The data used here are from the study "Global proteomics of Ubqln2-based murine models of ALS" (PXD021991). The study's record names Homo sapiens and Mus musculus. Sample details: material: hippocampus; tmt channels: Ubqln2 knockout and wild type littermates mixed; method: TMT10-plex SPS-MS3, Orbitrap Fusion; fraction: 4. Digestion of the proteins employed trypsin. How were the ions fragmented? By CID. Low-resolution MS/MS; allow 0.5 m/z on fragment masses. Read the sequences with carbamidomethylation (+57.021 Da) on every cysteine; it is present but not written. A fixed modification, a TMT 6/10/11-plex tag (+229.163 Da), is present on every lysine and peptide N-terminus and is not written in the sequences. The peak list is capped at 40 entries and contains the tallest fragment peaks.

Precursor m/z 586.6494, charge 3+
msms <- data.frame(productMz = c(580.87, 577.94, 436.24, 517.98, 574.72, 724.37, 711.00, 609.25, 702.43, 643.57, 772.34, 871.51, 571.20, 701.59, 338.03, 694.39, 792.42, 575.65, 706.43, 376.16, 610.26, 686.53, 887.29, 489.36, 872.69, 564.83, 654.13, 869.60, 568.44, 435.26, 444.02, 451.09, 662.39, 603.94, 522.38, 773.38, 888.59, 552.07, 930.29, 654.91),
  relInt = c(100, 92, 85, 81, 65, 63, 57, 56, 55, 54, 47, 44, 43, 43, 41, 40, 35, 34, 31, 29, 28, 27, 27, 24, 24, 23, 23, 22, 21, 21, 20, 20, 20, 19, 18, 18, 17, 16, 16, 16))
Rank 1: INSVEVYDGTLYR - high, 99%
Elemental formula: C76[13C]4H125N18[15N]O25
Calculated mass: 1756.9199 Da
Mass error: +3.7 ppm
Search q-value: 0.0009
Protein: Inactive tyrosine-protein kinase 7 (Ptk7, Q8BKG3)
Precursor neutral mass: 1756.926 Da
Explained peaks:
| m/z | ion |
|---|---|
| 338.03 | y2 +YR |
| 451.09 | y3 +L |
| 552.07 | y4 +T |
| 609.25 | y5 +G |
| 724.37 | y6 +D |
| 887.29 | y7 +Y |
| 444.02 | y7²⁺ |
| 772.34 | b5 |
| 871.51 | b6 +V |
| 436.24 | b6²⁺ |
| 517.98 | b7²⁺ +Y |
| 603.94 | b9²⁺ +DG |
| 654.13 | b10²⁺ +T |
| 711.00 | b11²⁺ +L |
| 792.42 | b12²⁺ +Y |
| 435.26 | y7-H2O²⁺ |
| 580.87 | parent-H2O³⁺ |
| 610.26 | y5 isotope |
| 773.38 | b5 isotope |
| 872.69 | b6 isotope |